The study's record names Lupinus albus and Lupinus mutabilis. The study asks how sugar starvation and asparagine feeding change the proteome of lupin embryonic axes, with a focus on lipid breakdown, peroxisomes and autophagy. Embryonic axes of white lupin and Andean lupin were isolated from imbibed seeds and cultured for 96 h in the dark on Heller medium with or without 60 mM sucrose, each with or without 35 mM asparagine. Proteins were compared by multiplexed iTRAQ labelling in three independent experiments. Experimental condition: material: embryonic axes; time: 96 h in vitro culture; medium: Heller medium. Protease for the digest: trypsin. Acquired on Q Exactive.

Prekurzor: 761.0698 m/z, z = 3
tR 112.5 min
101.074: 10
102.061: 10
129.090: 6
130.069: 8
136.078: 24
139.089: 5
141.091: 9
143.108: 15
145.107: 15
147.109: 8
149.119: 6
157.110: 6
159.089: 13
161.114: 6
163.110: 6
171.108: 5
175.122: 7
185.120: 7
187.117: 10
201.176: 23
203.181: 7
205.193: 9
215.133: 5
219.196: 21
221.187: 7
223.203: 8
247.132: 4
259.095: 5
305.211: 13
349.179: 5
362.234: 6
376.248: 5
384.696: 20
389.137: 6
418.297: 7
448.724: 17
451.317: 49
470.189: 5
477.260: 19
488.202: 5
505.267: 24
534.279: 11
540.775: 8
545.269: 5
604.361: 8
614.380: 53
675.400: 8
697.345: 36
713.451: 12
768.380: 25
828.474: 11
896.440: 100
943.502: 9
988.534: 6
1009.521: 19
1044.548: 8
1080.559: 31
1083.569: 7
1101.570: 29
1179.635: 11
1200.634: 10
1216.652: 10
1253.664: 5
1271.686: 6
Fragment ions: whole tag = 305.21, b1+ = 362.23, y1+ = 451.32, b2+ = 477.26, b3+ = 534.28, y2+ = 614.38, b4+ = 697.35, y3+ = 713.45, b5+ = 768.38, y4+ = 828.47, b6+ = 896.44, y5+ = 943.50, b7+ = 1009.52, y6+ = 1044.55, b8+ = 1080.56, y7-H2O+ = 1083.57, y7+ = 1101.57, b9+ = 1179.64, y8+ = 1200.63, y9-H2O+ = 1253.66, y9+ = 1271.69
Putative peptide: [iTRAQ8plex]-GN[Deamidated]GYAQIAVGTDDVYK[iTRAQ8plex] as its M+1 isotope
Estimated confidence: probable
Formula: C87[13C]14H158N24[15N]2O33 | Monoisotopic mass: 2279.1895 Da